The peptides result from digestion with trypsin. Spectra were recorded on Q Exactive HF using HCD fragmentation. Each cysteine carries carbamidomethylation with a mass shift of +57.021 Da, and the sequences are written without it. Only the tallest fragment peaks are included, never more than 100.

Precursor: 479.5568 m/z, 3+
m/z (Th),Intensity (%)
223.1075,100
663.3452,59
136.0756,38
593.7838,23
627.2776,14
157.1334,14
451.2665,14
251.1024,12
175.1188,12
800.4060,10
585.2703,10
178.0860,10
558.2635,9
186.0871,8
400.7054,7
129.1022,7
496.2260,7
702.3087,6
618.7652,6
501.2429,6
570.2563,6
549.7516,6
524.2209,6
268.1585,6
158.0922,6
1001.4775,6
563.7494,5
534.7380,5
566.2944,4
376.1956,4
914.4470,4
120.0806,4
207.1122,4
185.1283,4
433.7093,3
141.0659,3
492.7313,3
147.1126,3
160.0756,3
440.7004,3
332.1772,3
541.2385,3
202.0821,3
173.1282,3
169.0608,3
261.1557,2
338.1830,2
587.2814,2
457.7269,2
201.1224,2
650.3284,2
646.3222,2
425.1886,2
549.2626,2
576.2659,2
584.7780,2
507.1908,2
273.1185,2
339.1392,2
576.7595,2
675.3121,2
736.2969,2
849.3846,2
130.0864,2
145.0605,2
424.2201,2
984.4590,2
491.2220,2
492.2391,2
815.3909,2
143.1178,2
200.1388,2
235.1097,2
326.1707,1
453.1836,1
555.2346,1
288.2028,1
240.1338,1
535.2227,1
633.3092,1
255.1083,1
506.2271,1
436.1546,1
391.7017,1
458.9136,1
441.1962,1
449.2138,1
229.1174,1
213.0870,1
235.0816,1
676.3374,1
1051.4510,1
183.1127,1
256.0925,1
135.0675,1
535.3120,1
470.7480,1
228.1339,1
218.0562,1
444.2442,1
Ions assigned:
136.0756 immonium Y
158.0922 y1-17
175.1188 y1
186.0871 int AN
201.1224 int DL-28
202.0821 int NS
207.1122 int YA-28
213.0870 int PD
223.1075 a2
229.1174 int DL
235.1097 int YA
251.1024 b2
255.1083 int ANS-18
273.1185 int ANS
326.1707 int PDL
332.1772 y5^2
338.1830 y2
339.1392 int SNH
391.7017 y6-18^2
400.7054 y6^2
449.2138 y7-17^2
451.2665 y3
453.1836 int NSNH
457.7269 y7^2
492.2391 y8-18^2
492.7313 y8-17^2
501.2429 y8^2
541.2385 b10-18^2
549.2626 y4-17
549.7516 y9-17^2
558.2635 y9^2
566.2944 y4
584.7780 y10-18^2
585.2703 y10-17^2
593.7838 y10^2
646.3222 y5-17
663.3452 y5
675.3121 y11^2
800.4060 y6
914.4470 y7
984.4590 y8-17
1001.4775 y8
Call: SYANSNHPDLYR - confident, 99%
Modifications: none | Intensity explained: 68% | Bonds covered: 11 of 11 | Measured neutral mass: 1435.649 Da | Residues whose order the peaks leave open: none